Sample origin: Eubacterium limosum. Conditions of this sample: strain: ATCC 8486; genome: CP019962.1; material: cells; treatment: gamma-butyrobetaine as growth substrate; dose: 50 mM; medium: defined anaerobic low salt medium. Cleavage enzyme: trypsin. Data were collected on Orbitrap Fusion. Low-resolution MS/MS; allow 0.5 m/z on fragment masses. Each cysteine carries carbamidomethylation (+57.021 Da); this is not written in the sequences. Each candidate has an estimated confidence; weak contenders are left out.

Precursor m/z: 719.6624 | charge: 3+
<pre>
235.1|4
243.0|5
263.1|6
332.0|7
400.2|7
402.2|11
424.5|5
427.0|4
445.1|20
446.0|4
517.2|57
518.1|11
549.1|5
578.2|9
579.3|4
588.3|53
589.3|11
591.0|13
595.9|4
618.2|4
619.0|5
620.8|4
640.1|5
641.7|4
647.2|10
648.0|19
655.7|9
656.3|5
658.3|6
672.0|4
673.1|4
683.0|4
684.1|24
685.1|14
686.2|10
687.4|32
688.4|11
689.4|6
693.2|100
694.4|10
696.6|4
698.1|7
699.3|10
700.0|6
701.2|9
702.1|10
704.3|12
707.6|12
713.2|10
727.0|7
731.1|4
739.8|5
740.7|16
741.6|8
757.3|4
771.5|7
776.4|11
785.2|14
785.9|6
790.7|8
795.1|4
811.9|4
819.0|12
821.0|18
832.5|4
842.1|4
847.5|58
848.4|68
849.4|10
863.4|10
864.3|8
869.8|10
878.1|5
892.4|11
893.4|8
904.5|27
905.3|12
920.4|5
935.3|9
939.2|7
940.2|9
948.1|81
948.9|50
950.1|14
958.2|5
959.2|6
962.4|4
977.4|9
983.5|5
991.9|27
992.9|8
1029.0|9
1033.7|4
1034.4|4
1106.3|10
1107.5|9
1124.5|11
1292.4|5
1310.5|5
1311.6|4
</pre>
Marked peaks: 402.2 y3+, 517.2 y4+, 588.3 y5+, 687.4 y6+, 847.5 y7+, 1033.7 y8+, 591.0 y9++, 648.0 y10++, 704.3 y11++, 790.7 y13++, 904.5 y15++, 948.1 y16++, 263.1 b2+, 578.2 b5+, 693.2 b6+, 863.4 b8+, 977.4 b9+, 1124.5 b10+, 1310.5 b11+, 655.7 b11++, 821.0 b14++, 935.3 b16++, 991.9 b17++, 776.4 b13-H2O++, 235.1 a2+, 518.1 y4+ M+1, 579.3 b5+ M+1, 589.3 y5+ M+1, 688.4 y6+ M+1, 694.4 b6+ M+1, 1311.6 b11+ M+1
Peptide call: DFSIDN[Deamidated]GINFWCVADNIR
Assignment confidence: 98%
Modifications: deamidation on N6
Formula: C95H137N25O31S
Theoretical neutral mass: 2155.9633 Da
Error: +1.0 ppm
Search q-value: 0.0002
Source protein: Aspartate-semialdehyde dehydrogenase (asd, A0ABT5UM82)
Taxon: Eubacterium limosum
Measured neutral mass: 2155.965 Da
Residues whose order the peaks leave open: D1-F2, I4-D5